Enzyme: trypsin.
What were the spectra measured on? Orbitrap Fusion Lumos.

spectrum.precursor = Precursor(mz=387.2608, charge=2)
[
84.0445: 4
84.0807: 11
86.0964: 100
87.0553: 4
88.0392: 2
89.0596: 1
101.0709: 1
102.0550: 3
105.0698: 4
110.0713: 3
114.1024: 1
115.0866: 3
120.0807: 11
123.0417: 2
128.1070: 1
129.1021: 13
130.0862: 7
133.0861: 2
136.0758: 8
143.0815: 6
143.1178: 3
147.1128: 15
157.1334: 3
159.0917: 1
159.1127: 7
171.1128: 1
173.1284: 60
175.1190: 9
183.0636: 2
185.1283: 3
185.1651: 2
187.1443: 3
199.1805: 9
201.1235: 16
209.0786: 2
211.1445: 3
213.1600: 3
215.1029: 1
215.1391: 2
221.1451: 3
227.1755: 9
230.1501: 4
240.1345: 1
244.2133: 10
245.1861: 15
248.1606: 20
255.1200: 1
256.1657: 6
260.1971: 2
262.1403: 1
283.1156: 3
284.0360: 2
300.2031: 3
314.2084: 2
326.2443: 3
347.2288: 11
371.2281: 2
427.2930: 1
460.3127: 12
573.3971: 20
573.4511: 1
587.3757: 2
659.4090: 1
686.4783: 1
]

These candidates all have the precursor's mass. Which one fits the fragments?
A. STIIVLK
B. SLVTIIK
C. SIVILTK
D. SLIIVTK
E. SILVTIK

D
Matched b and y ion counts: 3 for A, 5 for B, 5 for C, 9 for D and 7 for E.

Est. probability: 99%
Fragment annotation:
- 86.0964: imm L/I
- 173.1284: a2
- 248.1606: y2
- 573.3971: y5
- 201.1235: b2
- 147.1128: y1
- 129.1021: y1-H2O
- 460.3127: y4
- 347.2288: y3
- 84.0807: imm K-NH3
- 199.1805: int LI-CO
- 227.1755: int LI
- 130.0862: y1-NH3
- 230.1501: y2-H2O
- 326.2443: int IIV
- 213.1600: int IV
- 185.1651: int IV-CO
- 314.2084: b3
- 686.4783: y6
- 427.2930: b4